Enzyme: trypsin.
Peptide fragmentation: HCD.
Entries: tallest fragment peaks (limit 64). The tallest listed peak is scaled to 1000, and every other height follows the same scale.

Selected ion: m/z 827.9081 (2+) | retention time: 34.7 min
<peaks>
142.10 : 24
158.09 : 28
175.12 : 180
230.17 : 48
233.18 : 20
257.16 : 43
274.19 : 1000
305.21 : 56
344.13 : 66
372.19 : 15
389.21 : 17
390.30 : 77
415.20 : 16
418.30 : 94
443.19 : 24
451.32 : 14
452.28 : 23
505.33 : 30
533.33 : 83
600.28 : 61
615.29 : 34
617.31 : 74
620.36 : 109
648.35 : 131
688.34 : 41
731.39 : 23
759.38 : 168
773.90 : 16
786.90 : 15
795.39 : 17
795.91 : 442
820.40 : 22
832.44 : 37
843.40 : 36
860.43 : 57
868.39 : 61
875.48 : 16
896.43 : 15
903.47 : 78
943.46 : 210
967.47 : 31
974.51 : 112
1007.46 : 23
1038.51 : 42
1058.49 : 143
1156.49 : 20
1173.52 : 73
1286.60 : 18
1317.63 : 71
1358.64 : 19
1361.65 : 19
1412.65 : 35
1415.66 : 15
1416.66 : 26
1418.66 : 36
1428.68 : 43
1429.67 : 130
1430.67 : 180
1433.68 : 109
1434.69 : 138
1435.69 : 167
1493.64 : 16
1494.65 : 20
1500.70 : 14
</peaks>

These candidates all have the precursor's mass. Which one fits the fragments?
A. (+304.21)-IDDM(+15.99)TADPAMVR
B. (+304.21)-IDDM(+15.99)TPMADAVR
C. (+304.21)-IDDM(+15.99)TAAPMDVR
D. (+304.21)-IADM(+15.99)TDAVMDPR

Answer: C, (+304.21)-IDDM(+15.99)TAAPMDVR.

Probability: 99%
Annotation: y1-NH3 158.09 | y1 175.12 | y2-NH3 257.16 | y2 274.19 | cleaved tag 305.21 | PMD internal 344.13 | y3-NH3 372.19 | y3 389.21 | a1 390.30 | b1 418.30 | PMDV internal 443.19 | a2 505.33 | b2 533.33 | y5-NH3 600.28 | y5 617.31 | a3 620.36 | b3 648.35 | y6 688.34 | b4-CH4SO 731.39 | y7 759.38 | b4 795.39 | precursor-CH4SO++ 795.91 | b5-CH4SO 832.44 | y8-NH3 843.40 | y8 860.43 | b5 896.43 | b6-CH4SO 903.47 | y9-CH4SO 943.46 | b6 967.47 | b7-CH4SO 974.51 | y9 1007.46 | b7 1038.51 | y10-CH4SO 1058.49 | y11-CH4SO 1173.52 | b10-CH4SO 1317.63